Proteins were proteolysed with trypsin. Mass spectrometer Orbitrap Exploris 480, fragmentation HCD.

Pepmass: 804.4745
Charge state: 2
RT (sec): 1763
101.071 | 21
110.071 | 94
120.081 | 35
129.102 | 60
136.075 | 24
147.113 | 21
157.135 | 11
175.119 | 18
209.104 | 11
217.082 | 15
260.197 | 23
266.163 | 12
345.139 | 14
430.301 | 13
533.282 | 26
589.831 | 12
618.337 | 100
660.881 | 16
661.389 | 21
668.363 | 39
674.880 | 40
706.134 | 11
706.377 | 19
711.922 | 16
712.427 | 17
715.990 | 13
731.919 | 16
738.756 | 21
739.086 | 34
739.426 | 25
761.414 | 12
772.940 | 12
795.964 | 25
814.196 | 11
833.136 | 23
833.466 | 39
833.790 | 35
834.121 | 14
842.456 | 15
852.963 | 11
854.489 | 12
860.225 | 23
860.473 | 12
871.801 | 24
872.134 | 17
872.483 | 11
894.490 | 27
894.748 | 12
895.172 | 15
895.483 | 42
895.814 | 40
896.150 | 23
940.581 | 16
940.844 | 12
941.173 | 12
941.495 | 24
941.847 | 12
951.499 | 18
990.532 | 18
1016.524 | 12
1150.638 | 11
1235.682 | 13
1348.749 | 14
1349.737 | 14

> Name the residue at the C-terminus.
Lysine, K.

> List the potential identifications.
  GGLRFHPSVNLGILK (prob. 99%)

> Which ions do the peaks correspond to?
{"y1 +K": 147.113, "y2 +L": 260.197, "y4 +GI": 430.301, "y9": 940.581, "b6": 668.363, "b10^2+": 533.282, "b11^2+ +L": 589.831, "b12^2+ +G": 618.337, "b13 +I": 1348.749, "b13^2+": 674.880, "y1-H2O": 129.102, "prec-NH3^2+": 795.964, "H immonium": 110.071, "F immonium": 120.081}

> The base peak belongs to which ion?
m/z 618.337 is identified as b12^2+, representing the first 12 residues (GGLRFHPSVNLG), charge 2+.